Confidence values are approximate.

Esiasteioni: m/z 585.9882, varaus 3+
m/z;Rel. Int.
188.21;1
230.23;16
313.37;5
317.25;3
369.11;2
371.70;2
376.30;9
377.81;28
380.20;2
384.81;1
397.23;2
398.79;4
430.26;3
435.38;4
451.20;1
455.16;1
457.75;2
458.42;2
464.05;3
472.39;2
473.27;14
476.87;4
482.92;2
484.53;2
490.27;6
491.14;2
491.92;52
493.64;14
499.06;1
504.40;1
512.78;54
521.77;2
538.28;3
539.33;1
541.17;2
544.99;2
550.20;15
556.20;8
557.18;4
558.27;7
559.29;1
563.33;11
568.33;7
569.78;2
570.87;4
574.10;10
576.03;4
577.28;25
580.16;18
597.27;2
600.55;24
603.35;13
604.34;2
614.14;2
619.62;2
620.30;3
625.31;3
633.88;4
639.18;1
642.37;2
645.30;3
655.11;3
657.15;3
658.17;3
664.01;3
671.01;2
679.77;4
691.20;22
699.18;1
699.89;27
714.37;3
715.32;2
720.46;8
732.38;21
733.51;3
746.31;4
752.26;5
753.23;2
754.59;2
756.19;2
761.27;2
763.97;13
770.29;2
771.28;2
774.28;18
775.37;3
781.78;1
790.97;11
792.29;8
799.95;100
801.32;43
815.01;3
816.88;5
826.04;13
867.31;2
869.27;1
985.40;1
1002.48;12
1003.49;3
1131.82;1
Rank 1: unknown
Neutral mass: 1754.943 Da

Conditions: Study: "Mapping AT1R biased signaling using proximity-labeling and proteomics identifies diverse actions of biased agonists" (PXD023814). Material from Homo sapiens was analysed. Proteolysis: trypsin. How were the ions fragmented? By CID. The fragment scans are low resolution (about ±0.5 m/z).